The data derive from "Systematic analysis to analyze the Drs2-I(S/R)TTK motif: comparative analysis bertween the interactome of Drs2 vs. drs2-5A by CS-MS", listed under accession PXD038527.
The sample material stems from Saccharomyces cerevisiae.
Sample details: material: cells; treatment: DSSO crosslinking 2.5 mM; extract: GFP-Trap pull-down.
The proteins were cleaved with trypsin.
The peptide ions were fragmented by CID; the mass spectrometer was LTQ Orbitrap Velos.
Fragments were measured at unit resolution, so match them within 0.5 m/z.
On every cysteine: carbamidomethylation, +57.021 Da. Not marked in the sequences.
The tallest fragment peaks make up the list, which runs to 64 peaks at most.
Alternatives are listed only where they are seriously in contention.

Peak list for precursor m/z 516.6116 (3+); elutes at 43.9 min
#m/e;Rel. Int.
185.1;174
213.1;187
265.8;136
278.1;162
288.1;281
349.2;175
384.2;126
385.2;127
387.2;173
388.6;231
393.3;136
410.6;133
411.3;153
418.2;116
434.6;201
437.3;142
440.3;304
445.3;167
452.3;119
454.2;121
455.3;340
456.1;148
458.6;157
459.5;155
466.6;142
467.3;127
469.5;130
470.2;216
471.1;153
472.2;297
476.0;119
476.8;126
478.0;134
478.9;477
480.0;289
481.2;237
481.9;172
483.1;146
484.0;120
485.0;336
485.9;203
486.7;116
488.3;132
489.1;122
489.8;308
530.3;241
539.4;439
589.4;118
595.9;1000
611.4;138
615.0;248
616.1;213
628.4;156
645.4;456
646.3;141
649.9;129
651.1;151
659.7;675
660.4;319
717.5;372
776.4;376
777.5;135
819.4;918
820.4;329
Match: NDKLSTIMDNIRK - confident, 99%
Mods: none; Formula: C64H114N20O22S; Intensity explained: 36%; Bond coverage: 8 of 12; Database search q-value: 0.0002; Protein match: 5'-AMP-activated protein kinase subunit gamma (SNF4, P12904); Location: 277-289; Protein's organism: Saccharomyces cerevisiae
What each peak is:
530.3	y4
645.4	y5
776.4	y6
445.3	y7^2
539.4	y9^2
595.9	y10^2
659.7	y11^2
440.3	y11^3
717.5	y12^2
478.9	y12^3
452.3	b8^2
628.4	y5-17
213.1	b2-17
454.2	b4-17
646.3	y5 13C
777.5	y6 13C